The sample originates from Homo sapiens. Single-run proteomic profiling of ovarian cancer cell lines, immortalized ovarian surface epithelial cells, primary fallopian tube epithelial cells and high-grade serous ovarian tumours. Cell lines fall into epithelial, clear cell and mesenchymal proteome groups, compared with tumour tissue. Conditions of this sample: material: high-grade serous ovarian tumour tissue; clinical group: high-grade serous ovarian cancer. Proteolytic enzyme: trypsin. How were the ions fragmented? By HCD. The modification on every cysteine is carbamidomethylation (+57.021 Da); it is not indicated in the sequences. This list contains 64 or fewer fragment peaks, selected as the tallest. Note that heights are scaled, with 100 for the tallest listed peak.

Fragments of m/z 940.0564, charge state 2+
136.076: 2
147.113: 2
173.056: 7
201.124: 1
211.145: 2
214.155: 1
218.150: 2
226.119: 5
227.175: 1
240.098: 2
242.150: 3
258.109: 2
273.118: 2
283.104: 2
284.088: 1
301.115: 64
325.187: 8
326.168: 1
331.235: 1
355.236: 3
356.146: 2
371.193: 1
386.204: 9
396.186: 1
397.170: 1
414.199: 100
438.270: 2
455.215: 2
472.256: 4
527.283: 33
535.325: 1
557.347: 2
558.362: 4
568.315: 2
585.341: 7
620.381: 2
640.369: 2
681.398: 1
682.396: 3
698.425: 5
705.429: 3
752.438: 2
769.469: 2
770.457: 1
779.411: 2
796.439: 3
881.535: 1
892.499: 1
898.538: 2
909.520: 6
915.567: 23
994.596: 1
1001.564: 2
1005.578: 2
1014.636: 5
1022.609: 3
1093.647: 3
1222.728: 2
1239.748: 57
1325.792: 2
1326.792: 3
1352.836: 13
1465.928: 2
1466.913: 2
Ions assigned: 147.113 -> y_1 +K | 218.150 -> y_2 +A | 331.235 -> y_3 +L | 558.362 -> y_5 +NI | 705.429 -> y_6 +F | 915.567 -> y_8 +PL | 1014.636 -> y_9 +V | 1239.748 -> y_11 +PQ | 620.381 -> y_11++ | 1352.836 -> y_12 +I | 1465.928 -> y_13 +I | 173.056 -> b_1 +[Carbamyl]-E | 301.115 -> b_2 +Q | 414.199 -> b_3 +L | 527.283 -> b_4 +I | 640.369 -> b_5 +I | 201.124 -> y_2-NH3 | 898.538 -> y_8-NH3 | 1222.728 -> y_11-NH3 | 283.104 -> b_2-H2O | 284.088 -> b_2-NH3 | 396.186 -> b_3-H2O | 397.170 -> b_3-NH3 | 273.118 -> a_2 | 386.204 -> a_3 | 211.145 -> int IP | 214.155 -> int QL-CO | 226.119 -> int PQ | 227.175 -> int LI | 242.150 -> int QL | 325.187 -> int PQV | 355.236 -> int QLI | 438.270 -> int IPQV | 472.256 -> int PLFN | 535.325 -> int PQVPL | 585.341 -> int PLFNI | 682.396 -> int PQVPLF | 698.425 -> int PLFNIL
Candidates:
  [Carbamyl]-EQLIIPQVPLFNILAK, probability 99%
Modified residues: carbamylation on the N-terminus; Theoretical neutral mass: 1878.0979 Da; Protein match: Ubiquitin carboxyl-terminal hydrolase 39 (USP39, Q53GS9); Residues: 406-421; Protein's organism: Homo sapiens; Precursor neutral mass: 1878.098 Da; Residues whose order the peaks leave open: P6-Q7, P9-L10, N12-I13